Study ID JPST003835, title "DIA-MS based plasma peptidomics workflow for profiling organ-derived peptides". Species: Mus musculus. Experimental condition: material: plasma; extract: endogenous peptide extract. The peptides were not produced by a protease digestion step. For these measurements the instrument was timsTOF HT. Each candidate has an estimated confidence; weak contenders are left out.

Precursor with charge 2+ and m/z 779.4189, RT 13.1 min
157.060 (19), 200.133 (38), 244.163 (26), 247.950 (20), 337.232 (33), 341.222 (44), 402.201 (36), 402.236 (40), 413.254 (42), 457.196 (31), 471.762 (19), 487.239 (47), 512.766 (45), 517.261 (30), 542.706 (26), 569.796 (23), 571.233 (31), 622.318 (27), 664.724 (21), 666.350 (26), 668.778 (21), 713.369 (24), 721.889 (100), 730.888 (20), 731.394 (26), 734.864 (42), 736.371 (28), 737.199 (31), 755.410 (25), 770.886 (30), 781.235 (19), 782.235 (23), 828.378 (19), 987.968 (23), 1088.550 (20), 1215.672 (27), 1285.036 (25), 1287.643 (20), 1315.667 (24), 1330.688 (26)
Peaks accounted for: 721.89 b14²⁺, 512.77 b10-NH3²⁺, 341.22 b3, 402.24 y4, 402.20 internal-DSAK, 517.26 y5, 622.32 b12²⁺, 244.16 y2, 1330.69 y13, 713.37 b14-NH3²⁺, 569.80 b11-H2O²⁺, 471.76 b9²⁺
Best hit: VQLAGTRESVDSAKP
Match confidence: 99%
Other possibilities: none
Mods: none; Chemical formula: C65H112N20O24; Precursor error: +4.8 ppm; Cleavages seen: 8 of 14; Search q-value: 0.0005; Protein match: Vasopressin-neurophysin 2-copeptin (Avp, P35455); Organism: Mus musculus; Measured neutral mass: 1556.823 Da; Stretches of unproven order: V1-Q2, A4-S9